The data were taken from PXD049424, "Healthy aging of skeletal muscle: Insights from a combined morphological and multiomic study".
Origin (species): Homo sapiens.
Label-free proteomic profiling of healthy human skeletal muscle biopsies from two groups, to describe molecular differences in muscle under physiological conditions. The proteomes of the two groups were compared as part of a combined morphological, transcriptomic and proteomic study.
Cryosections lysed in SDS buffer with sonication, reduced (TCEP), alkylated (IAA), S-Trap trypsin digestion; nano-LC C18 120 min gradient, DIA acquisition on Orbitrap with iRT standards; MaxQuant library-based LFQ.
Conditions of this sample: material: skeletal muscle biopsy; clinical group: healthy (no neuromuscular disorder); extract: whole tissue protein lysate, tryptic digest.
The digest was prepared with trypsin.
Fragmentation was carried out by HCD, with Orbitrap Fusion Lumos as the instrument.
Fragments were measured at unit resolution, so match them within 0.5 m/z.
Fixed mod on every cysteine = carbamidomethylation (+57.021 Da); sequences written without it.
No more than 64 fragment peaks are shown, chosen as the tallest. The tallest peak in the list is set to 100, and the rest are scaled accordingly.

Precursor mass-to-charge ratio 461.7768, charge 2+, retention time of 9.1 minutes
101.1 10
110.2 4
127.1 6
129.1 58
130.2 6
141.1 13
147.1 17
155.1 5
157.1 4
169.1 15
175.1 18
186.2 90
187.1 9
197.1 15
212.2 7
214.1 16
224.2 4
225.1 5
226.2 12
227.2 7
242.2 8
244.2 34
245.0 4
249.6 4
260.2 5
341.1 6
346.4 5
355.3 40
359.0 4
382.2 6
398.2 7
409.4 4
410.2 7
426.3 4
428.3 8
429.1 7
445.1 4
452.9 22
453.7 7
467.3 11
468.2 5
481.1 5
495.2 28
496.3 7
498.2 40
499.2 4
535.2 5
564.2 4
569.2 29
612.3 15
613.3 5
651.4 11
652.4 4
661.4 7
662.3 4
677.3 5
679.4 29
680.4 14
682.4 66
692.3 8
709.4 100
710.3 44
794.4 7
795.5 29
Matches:
- RGPAIPSPK (confidence 99%)
Modified residues: none; Chemical formula: C41H71N13O11; Calculated mass: 921.5396 Da; Matched intensity: 61%; Backbone bonds with an ion: 6 of 8; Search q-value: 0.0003; Measured neutral mass: 921.539 Da; Order not shown by the fragments: R1-G2, P6-S7
Ions assigned: a(1) = 129.1, y(1) = 147.1, a(2) = 186.2, b(2)-17 = 197.1, b(2) = 214.1, y(2)-18 = 226.2, y(2) = 244.2, y(7)^2+ = 355.3, b(4) = 382.2, y(4)-18 = 410.2, y(4) = 428.3, p-18^2+ = 452.9, a(5) = 467.3, b(5) = 495.2, b(5) isotope = 496.3, y(6) = 612.3, y(6) isotope = 613.3, a(7) = 651.4, b(7)-18 = 661.4, b(7) = 679.4, b(7) isotope = 680.4, y(7)-17 = 692.3, y(7) = 709.4, y(7) isotope = 710.3